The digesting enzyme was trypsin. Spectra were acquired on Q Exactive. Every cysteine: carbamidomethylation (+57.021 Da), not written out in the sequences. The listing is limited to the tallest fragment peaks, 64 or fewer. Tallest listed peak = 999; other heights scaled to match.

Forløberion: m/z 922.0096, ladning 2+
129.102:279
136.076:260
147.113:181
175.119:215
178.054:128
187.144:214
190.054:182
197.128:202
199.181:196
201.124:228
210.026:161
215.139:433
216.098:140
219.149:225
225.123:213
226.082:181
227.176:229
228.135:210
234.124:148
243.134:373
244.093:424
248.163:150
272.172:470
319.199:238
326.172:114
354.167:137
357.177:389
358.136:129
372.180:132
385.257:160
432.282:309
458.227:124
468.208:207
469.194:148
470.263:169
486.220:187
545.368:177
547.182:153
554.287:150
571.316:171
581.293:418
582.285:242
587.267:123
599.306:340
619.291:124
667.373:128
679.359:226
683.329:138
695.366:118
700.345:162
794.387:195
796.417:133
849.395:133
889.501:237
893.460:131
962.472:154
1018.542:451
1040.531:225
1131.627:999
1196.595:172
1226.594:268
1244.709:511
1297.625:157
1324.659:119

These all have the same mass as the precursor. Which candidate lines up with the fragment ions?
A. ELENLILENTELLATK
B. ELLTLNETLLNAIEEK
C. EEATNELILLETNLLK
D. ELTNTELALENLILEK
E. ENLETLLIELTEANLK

It's A: ELENLILENTELLATK. The b and y ion matches total 13 for A, 2 for B, 1 for C, 3 for D and 6 for E.

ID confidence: very high, 99%
Ion assignments:
1131.627 y10
1244.709 y11
1018.542 y9
215.139 a2
244.093 int EN
581.293 b5-H2O
357.177 int LEN
243.134 b2
599.306 b5
432.282 y4
129.102 y1-H2O
582.285 b5-NH3
319.199 y3
889.501 y8
227.176 int LI
225.123 b2-H2O
228.135 int NL
468.208 b4-H2O
199.181 int LI-CO
486.220 b4
147.113 y1
226.082 int EN-H2O
545.368 y5
470.263 int LENL
248.163 y2
469.194 b4-NH3
216.098 int NT
354.167 b3-H2O
372.180 b3
458.227 a4
695.366 b6-NH3